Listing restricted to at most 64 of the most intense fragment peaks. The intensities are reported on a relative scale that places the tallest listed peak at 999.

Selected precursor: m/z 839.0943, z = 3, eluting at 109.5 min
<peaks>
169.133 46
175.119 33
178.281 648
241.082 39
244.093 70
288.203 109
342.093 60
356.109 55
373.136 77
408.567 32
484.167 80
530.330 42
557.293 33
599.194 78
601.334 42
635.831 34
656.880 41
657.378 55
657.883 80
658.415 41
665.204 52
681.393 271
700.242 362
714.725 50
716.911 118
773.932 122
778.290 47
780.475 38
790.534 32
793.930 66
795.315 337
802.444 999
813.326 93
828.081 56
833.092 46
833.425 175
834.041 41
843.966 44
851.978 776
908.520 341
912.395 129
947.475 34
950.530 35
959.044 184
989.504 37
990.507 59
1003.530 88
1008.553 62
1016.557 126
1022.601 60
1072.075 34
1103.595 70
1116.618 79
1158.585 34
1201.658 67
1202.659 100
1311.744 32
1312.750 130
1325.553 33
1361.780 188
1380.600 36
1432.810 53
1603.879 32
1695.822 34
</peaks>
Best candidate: [-17.0265]-QEDQDTLVGNAPELIEHLLEIR (near certain)
Calculated monoisotopic mass: 2514.2602 Da; Precursor mass error: +0.3 ppm; Explained intensity: 69%; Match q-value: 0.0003; Neutral mass: 2514.261 Da; Stretches of unproven order: Q1-E2, P12-E13, I15-E16, H17-L18, L19-E20
Fragment ions:
175.12,y(1)
241.08,b(2)
244.09,int DQ
288.20,y(2)
356.11,b(3)
373.14,int EDQ
484.17,b(4)
530.33,y(4)
599.19,b(5)
681.39,y(11)^2
700.24,b(6)
716.91,y(12)^2
773.93,y(13)^2
780.48,y(6)
793.93,y(14)-17^2
795.32,b(7)-18
802.44,y(14)^2
813.33,b(7)
833.09,precursor-18^3
833.43,precursor-17^3
851.98,y(15)^2
908.52,y(16)^2
912.40,b(8)
950.53,y(17)-17^2
959.04,y(17)^2
1016.56,y(18)^2
1022.60,y(8)
1072.08,y(19)-17^2
1361.78,y(11)
1380.60,b(13)
1432.81,y(12)
1603.88,y(14)

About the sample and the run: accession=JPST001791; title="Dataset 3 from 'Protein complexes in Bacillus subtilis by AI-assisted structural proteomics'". Source species: Bacillus subtilis subsp. subtilis str. 168. The sample: strain: 168; material: cells, soluble proteome; treatment: in-cell crosslinking with DSSO; extract: crosslinked peptides enriched by cation exchange and size exclusion chromatography. For digestion, trypsin was used. The measurements were made on Orbitrap Fusion Lumos.